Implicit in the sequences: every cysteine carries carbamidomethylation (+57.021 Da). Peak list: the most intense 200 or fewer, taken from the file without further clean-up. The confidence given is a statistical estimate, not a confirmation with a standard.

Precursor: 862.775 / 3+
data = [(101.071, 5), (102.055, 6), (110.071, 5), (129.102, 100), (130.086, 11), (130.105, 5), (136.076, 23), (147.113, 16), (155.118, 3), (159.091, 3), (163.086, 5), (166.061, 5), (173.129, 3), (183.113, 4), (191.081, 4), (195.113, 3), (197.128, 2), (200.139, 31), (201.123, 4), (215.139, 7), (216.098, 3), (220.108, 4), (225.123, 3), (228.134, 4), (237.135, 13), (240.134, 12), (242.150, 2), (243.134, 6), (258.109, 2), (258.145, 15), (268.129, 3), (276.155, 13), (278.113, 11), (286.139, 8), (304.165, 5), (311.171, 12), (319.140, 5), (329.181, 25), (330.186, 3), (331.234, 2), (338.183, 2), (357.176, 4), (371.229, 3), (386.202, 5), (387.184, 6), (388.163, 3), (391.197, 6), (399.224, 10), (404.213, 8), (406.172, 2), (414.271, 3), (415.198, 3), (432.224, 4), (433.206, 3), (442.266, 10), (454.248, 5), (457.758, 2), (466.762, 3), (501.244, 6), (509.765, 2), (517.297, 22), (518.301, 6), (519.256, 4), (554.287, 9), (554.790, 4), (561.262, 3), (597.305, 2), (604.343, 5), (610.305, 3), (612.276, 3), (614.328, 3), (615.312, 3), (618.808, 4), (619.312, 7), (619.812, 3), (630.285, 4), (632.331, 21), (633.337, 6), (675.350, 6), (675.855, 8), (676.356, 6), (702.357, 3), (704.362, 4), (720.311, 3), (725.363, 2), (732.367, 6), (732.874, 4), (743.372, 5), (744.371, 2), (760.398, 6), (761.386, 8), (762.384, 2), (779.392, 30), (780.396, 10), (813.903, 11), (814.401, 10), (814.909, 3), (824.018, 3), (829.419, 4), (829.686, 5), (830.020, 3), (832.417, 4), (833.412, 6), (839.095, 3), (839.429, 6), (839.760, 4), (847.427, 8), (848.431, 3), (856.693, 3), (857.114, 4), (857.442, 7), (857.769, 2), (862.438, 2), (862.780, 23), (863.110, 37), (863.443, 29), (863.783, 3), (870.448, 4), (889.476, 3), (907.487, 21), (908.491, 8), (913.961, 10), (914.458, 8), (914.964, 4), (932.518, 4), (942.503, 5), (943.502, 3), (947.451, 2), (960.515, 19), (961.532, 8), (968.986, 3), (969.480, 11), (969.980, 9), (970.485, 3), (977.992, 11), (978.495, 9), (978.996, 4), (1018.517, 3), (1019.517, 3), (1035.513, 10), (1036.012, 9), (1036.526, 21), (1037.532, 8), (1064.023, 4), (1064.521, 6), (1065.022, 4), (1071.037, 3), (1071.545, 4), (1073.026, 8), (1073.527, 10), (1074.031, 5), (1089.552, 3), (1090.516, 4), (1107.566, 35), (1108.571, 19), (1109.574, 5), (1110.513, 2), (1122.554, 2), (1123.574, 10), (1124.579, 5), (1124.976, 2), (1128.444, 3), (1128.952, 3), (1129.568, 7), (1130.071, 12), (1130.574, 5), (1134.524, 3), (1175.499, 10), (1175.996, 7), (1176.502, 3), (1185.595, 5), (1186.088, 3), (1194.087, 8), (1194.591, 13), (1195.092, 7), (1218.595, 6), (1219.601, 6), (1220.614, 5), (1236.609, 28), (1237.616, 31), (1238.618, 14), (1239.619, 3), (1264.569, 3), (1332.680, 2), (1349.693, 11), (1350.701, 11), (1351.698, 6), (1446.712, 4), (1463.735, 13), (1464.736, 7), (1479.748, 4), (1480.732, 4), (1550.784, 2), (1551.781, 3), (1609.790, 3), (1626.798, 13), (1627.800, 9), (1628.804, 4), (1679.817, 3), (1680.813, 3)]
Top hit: AKELW[+3.9949]QSIYNLEAEKFDLQEK
Confidence: 90%
Other candidates: n/a
Formula: C117H180N28O38 | Protein: Troponin T, cardiac muscle (TNNT2, P45379)
Annotation: 147.11 y1, 276.16 y2, 404.21 y3, 517.30 y4, 779.39 y6, 907.49 y7, 454.25 y7^2, 1036.53 y8, 1107.57 y9, 554.29 y9^2, 1236.61 y10, 618.81 y10^2, 1349.69 y11, 675.35 y11^2, 1463.74 y12, 732.37 y12^2, 1626.80 y13, 813.90 y13^2, 870.45 y14^2, 913.96 y15^2, 1073.03 y17^2, 1129.57 y18^2, 1194.09 y19^2, 839.10 y20^3, 200.14 b2, 329.18 b3, 442.27 b4, 760.40 b6, 847.43 b7, 960.52 b8, 1123.57 b9, 1237.62 b10, 619.31 b10^2, 675.86 b11^2, 1479.75 b12, 1550.78 b13, 1679.82 b14, 977.99 b16^2, 1035.51 b17^2, 129.10 y1-H2O, 130.09 y1-NH3, 258.15 y2-H2O, 386.20 y3-H2O, 387.18 y3-NH3, 761.39 y6-H2O, 889.48 y7-H2O, 1018.52 y8-H2O, 509.77 y8-H2O^2, 1089.55 y9-H2O, 1218.60 y10-H2O, 1446.71 y12-NH3, 1064.02 y17-H2O^2, 1064.52 y17-NH3^2, 183.11 b2-NH3, 311.17 b3-H2O, 614.33 b5-H2O, 615.31 b5-NH3, 743.37 b6-NH3, 829.42 b7-H2O, 942.50 b8-H2O, 1219.60 b10-H2O, 610.31 b10-H2O^2, 968.99 b16-H2O^2, 969.48 b16-NH3^2, 414.27 a4, 932.52 a8, 173.13 int(SI-CO), 201.12 int(SI), 215.14 int(EL-CO), 216.10 int(QS), 225.12 int(EL-H2O), 228.13 int(NL), 242.15 int(LQ), 243.13 int(EL), 258.11 int(QE), 278.11 int(YN), 304.17 int(LW[+3.9949]), 319.14 int(W[+3.9949]Q), 357.18 int(NLE), 371.23 int(KEL), 388.16 int(W[+3.9949]QS-H2O), 391.20 int(IYN), 406.17 int(W[+3.9949]QS), 415.20 int(ELW[+3.9949]-H2O), 432.22 int(LW[+3.9949]Q), 433.21 int(ELW[+3.9949]), 519.26 int(LW[+3.9949]QS), 561.26 int(ELW[+3.9949]Q), 101.07 imm Q, 102.06 imm E, 136.08 imm Y, 159.09 imm W, 130.11 y1-H2O 13C, 330.19 b3 13C, 518.30 y4 13C, 554.79 y9^2 13C, 619.81 b10^2 13C, 676.36 b11^2 13C, 732.87 y12^2 13C, 744.37 b6-NH3 13C, 762.38 y6-H2O 13C, 780.40 y6 13C, 814.40 y13^2 13C, 814.91 y13^2 13C2, 839.43 y20^3 13C, 839.76 y20^3 13C2, 848.43 b7 13C, 908.49 y7 13C, 914.46 y15^2 13C, 914.96 y15^2 13C2, 943.50 b8-H2O 13C, 969.98 b16-NH3^2 13C, 970.49 b16-NH3^2 13C2, 978.50 b16^2 13C, 979.00 b16^2 13C2, 1019.52 y8-H2O 13C, 1036.01 b17^2 13C, 1037.53 y8 13C, 1065.02 y17-NH3^2 13C, 1073.53 y17^2 13C, 1074.03 y17^2 13C2, 1108.57 y9 13C, 1109.57 y9 13C2, 1124.58 b9 13C, 1130.07 y18^2 13C, 1130.57 y18^2 13C2, 1194.59 y19^2 13C, 1195.09 y19^2 13C2, 1220.61 b10-H2O 13C, 1238.62 b10 13C, 1239.62 b10 13C2, 1350.70 y11 13C, 1351.70 y11 13C2, 1464.74 y12 13C, 1551.78 b13 13C, 1627.80 y13 13C, 1628.80 y13 13C2, 1680.81 b14 13C

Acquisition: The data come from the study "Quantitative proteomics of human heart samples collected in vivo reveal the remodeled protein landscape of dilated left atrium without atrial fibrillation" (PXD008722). Sample source (organism): Homo sapiens. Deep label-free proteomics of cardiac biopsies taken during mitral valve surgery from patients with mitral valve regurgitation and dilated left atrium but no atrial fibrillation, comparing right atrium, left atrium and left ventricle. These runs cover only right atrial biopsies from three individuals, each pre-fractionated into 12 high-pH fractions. Recorded for this sample: material: right atrium biopsy; clinical group: mitral valve regurgitation; fraction: 3. Proteolysis: trypsin. The measurements used Q Exactive as the mass spectrometer and HCD for fragmentation.